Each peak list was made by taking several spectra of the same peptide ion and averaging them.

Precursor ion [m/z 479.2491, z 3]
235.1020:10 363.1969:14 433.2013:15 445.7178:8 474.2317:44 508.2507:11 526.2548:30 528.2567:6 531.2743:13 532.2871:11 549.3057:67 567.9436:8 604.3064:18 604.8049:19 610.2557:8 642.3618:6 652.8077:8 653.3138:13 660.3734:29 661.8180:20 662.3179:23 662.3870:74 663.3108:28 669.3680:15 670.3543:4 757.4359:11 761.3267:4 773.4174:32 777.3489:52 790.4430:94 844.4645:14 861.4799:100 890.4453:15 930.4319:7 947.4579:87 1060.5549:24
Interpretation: IDFIGLNHYTSR
Estimated probability: 0.99
Modifications: none
Monoisotopic mass: 1434.7256 Da
Share of listed intensity explained: 50%
Bond coverage: 9 of 11
Order not shown by the fragments: T10-R12
Annotation:
363.1969  y3
433.2013  int. DFIG
445.7178  y7++
474.2317  y8++
508.2507  y4-H2O
526.2548  y4
528.2567  b9-H2O++
604.3064  y10++
604.8049  y10++ isotope
652.8077  y11-H2O++
653.3138  y11-NH3++
661.8180  y11++
662.3179  y11++ isotope
663.3108  y5
773.4174  b7
777.3489  y6
890.4453  y7
930.4319  y8-NH3
947.4579  y8
1060.5549  y9

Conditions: The sample analysed here came from Zea mays. Note that fragmentation was by CID.